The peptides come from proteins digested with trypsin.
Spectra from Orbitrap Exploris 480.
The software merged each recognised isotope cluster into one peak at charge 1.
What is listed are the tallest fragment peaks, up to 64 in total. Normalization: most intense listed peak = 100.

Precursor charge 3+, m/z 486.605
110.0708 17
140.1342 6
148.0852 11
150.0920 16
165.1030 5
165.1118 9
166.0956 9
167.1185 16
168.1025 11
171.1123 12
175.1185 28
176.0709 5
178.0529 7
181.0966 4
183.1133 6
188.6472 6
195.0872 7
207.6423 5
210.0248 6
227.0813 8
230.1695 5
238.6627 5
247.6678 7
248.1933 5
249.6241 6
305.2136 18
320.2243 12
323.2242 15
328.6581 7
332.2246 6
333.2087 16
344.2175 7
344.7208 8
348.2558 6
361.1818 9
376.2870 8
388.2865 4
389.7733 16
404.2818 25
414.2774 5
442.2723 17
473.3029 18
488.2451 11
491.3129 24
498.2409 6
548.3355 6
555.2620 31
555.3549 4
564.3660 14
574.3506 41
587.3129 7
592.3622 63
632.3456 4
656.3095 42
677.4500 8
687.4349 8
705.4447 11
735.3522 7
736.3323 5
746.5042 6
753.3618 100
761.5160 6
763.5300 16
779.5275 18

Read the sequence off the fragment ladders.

The precursor ion at m/z 486.605 carries charge 3+, so its neutral mass is 1456.793 Da.

y ions in order from the C-terminus, measured from water plus a proton (19.018):
y1 175.1185: +156.1007 = R
y? 361.1818: +186.0633 = a gap, perhaps W, or A + D, or E + G
y? 498.2409: +137.0591 = H
y? 555.2620: +57.0211 = G
y? 656.3095: +101.0475 = T
y? 753.3618: +97.0523 = P
How far from the last y ion to MH+? 704.44 = residues not identified by this step

Starting from a proton (1.007), the b series reads from the N-terminus:
b1 404.2818: +403.2745 = V with the terminal +304.21
b2 491.3129: +87.0311 = S
b3 592.3622: +101.0493 = T
b4 705.4447: +113.0825 = L/I

Combined: [TMTpro]-VSTLPTGH[gap 186.0633]R. These steps give only the mass of each gap. L is written for L/I.

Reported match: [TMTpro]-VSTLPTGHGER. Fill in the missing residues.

- GE: calculated 186.064, observed 186.0633
The whole peptide comes to 1456.796 Da, against 1456.793 measured.

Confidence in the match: secure
Annotation: 110.07 = Imm-H | 175.12 = y1 | 181.10 = y3 2+ | 195.09 = internal GH | 249.62 = y4 2+ | 305.21 = cleaved tag | 328.66 = y6 2+ | 361.18 = y3 | 376.29 = a1 | 404.28 = b1 | 473.30 = b2-H2O | 491.31 = b2 | 498.24 = y4 | 555.26 = y5 | 564.37 = a3 | 574.35 = b3-H2O | 592.36 = b3 | 656.31 = y6 | 677.45 = a4 | 687.43 = b4-H2O | 705.44 = b4 | 735.35 = y7-H2O | 736.33 = y7-NH3 | 753.36 = y7